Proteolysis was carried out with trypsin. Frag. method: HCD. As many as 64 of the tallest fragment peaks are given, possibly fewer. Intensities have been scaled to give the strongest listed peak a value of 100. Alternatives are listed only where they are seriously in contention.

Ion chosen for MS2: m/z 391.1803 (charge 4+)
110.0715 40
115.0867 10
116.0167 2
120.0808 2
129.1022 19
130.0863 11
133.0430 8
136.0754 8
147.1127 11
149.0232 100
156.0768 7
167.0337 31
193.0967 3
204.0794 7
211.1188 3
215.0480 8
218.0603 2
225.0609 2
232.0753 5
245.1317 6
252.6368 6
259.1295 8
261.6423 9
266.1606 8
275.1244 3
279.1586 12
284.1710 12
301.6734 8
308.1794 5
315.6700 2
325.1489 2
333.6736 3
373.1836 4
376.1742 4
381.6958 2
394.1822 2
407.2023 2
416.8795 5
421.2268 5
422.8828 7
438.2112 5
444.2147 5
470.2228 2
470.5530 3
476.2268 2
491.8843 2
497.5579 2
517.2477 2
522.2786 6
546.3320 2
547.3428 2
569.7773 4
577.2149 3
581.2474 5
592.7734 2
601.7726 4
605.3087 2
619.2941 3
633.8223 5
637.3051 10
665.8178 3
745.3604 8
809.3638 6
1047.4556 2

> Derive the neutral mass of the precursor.
With 1.00728 as the proton mass, (m/z − 1.00728) × 4 = 1560.692 Da.

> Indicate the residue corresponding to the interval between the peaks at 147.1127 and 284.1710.
The separation is 137.0583, consistent with histidine (H) at residue mass 137.0589.

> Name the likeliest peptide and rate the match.
AC[Carbamidomethyl]GYRGM[Oxidation]LDTHHK - very strong, 99%

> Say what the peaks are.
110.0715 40 imm. H
115.0867 10 none
116.0167 2 none
120.0808 2 none
129.1022 19 y1-H2O
130.0863 11 y1-NH3
133.0430 8 imm. C(cam)
136.0754 8 imm. Y
147.1127 11 y1
149.0232 100 none
156.0768 7 none
167.0337 31 none
193.0967 3 none
204.0794 7 a2
211.1188 3 y3 2+
215.0480 8 none
218.0603 2 none
225.0609 2 none
232.0753 5 b2
245.1317 6 none
252.6368 6 y4-H2O 2+
259.1295 8 none
261.6423 9 y4 2+
266.1606 8 y2-H2O
275.1244 3 none
279.1586 12 none
284.1710 12 y2
301.6734 8 none
308.1794 5 none
315.6700 2 none
325.1489 2 none
333.6736 3 none
373.1836 4 none
376.1742 4 int(THH)
381.6958 2 none
394.1822 2 none
407.2023 2 none
416.8795 5 none
421.2268 5 y3
422.8828 7 none
438.2112 5 none
444.2147 5 y11 3+
470.2228 2 none
470.5530 3 none
476.2268 2 none
491.8843 2 none
497.5579 2 y12 3+
517.2477 2 none
522.2786 6 y4
546.3320 2 none
547.3428 2 none
569.7773 4 none
577.2149 3 none
581.2474 5 none
592.7734 2 none
601.7726 4 none
605.3087 2 none
619.2941 3 y5-H2O
633.8223 5 y11-CH4SO 2+
637.3051 10 y5
665.8178 3 y11 2+
745.3604 8 none
809.3638 6 none
1047.4556 2 none

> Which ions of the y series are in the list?
y1, y2, y3, y4, y5, y11 and y12.

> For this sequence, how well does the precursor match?
Calculated m/z 391.1804 implies an error of -0.3 ppm.

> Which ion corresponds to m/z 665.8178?
That's y11 2+ at m/z 665.8178, in other words the last 11 residues (GYRGMLDTHHK), charge 2+.